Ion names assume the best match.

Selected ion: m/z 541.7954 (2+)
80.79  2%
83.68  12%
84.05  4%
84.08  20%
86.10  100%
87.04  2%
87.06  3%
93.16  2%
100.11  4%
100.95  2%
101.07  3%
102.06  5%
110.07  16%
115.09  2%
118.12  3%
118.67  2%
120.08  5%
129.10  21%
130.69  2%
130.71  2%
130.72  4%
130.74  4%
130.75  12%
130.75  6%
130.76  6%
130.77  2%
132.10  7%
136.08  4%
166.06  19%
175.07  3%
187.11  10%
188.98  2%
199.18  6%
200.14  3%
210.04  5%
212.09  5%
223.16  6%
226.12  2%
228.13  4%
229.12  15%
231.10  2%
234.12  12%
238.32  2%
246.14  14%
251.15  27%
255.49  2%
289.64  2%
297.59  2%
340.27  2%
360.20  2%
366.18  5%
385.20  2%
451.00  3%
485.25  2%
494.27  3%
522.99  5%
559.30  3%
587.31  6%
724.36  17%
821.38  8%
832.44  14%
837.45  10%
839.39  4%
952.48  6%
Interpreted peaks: 132.10 is y1; 246.14 is y2; 832.44 is y7; 485.25 is y8++; 251.15 is b2; 366.18 is b3; 494.27 is b4; 724.36 is b6; 837.45 is b7; 228.13 is y2-H2O; 229.12 is y2-NH3; 952.48 is y8-NH3; 223.16 is a2; 231.10 is internal-TE; 84.05 is Imm-E-H2O; 84.08 is Imm-K-NH3; 86.10 is Imm-L/I; 87.06 is Imm-N; 102.06 is Imm-E; 110.07 is Imm-H
Top candidate: IHDKTEINL
Reliability: 0.99
Close rivals: none
Modifications: none
Molecular formula: C47H79N13O16
Calculated monoisotopic mass: 1081.5768 Da
Mass error: -0.5 ppm
Share of listed intensity explained: 57%
Protein: Pre-mRNA-splicing factor CWC22 homolog (CWC22, Q9HCG8)
Location: 444-452
Protein's organism: Homo sapiens
Observed mass: 1081.576 Da

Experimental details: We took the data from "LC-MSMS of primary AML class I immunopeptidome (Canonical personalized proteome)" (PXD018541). Taxonomy: Homo sapiens. Sample conditions: material: leukemic blasts; clinical group: acute myeloid leukemia; extract: MHC class I peptides. Measurement was carried out with no protease digestion. Instrument of acquisition: Q Exactive HF.